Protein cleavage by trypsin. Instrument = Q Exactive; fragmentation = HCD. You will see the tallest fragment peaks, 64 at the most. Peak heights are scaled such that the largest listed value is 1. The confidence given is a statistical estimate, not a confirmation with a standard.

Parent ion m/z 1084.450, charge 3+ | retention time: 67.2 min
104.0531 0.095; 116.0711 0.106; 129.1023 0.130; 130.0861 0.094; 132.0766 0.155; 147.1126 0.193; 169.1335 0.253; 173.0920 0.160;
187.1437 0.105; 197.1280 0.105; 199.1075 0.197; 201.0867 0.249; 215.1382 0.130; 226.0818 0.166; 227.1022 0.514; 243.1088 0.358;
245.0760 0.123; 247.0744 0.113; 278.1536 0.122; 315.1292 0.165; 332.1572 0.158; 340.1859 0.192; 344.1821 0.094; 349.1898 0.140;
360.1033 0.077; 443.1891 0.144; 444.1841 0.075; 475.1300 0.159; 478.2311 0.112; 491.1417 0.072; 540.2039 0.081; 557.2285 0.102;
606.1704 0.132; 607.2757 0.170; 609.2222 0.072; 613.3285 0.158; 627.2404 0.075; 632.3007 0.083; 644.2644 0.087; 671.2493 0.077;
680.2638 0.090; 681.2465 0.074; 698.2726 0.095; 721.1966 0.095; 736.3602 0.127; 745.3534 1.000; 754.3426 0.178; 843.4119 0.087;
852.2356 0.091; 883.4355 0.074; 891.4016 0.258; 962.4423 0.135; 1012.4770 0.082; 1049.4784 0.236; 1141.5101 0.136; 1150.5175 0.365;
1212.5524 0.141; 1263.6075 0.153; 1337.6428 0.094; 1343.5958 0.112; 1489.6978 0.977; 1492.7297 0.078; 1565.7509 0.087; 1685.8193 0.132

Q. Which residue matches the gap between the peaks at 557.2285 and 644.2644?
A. A residue mass of 87.0320, that of serine (S), matches the observed gap of 87.0359.

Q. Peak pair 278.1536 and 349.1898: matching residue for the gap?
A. The peaks are 71.0362 apart, matching alanine (A) with residue mass 71.0371.

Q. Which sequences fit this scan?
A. {"AENQNSAMDMDEDDPVPEITSAHFEEAMK": 0.99}

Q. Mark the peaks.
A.
immonium M	104.0531
y1-H2O	129.1023
y1-NH3	130.0861
y1	147.1126
PV-CO internal	169.1335
a2	173.0920
IT-CO internal	187.1437
PV internal	197.1280
PE-CO internal	199.1075
b2	201.0867
IT internal	215.1382
PE internal	227.1022
NQ internal	243.1088
DE internal	245.0760
MD internal	247.0744
y2	278.1536
b3	315.1292
PEI internal	340.1859
EIT internal	344.1821
y3	349.1898
DED internal	360.1033
b4	443.1891
NQNS internal	444.1841
DEDD internal	475.1300
y4	478.2311
DMDE internal	491.1417
b5-NH3	540.2039
b5	557.2285
y5	607.2757
b6-NH3	627.2404
y11 2+	632.3007
b6	644.2644
b7-NH3	698.2726
y13 2+	745.3534
y6	754.3426
y15 2+	843.4119
y7	891.4016
y8	962.4423
y9	1049.4784
y10	1150.5175
y11	1263.6075
y13	1489.6978
y15	1685.8193

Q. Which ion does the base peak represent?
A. The peak at m/z 745.3534 belongs to y13 2+, i.e. the last 13 residues (PEITSAHFEEAMK), charge 2+.

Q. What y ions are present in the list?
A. y1, y2, y3, y4, y5, y6, y7, y8, y9, y10, y11, y13 and y15.